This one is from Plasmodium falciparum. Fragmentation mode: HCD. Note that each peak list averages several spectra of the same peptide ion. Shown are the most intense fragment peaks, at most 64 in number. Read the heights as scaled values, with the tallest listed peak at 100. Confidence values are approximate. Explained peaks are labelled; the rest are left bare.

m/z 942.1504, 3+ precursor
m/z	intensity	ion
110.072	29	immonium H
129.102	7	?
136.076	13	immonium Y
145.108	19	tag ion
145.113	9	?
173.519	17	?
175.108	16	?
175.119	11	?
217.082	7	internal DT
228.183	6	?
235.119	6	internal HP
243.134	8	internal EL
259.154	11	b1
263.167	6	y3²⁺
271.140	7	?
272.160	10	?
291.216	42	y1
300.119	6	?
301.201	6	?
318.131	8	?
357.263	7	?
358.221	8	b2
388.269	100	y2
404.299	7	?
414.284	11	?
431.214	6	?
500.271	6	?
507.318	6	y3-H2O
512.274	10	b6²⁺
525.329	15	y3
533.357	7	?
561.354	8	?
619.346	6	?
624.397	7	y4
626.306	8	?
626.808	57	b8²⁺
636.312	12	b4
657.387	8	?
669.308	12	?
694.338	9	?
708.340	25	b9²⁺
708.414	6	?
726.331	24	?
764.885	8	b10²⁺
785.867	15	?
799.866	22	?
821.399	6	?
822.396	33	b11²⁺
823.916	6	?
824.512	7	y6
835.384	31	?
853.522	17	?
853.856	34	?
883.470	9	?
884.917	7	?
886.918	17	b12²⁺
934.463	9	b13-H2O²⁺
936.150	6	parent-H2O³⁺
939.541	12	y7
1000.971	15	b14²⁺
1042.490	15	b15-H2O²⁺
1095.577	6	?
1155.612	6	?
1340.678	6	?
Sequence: [iTRAQ4plex]-NVYDK[iTRAQ4plex]DNDYIDELDTVVHPK[iTRAQ4plex]
Confidence: 0.99
Mods: an iTRAQ 4-plex tag on the N-terminus, an iTRAQ 4-plex tag on K5 and an iTRAQ 4-plex tag on K20 | Theoretical neutral mass: 2823.4292 Da | Bonds covered: 15 of 19 | Order taken from the database: Y3-D4, K5-D6, N7-D8, T15-V16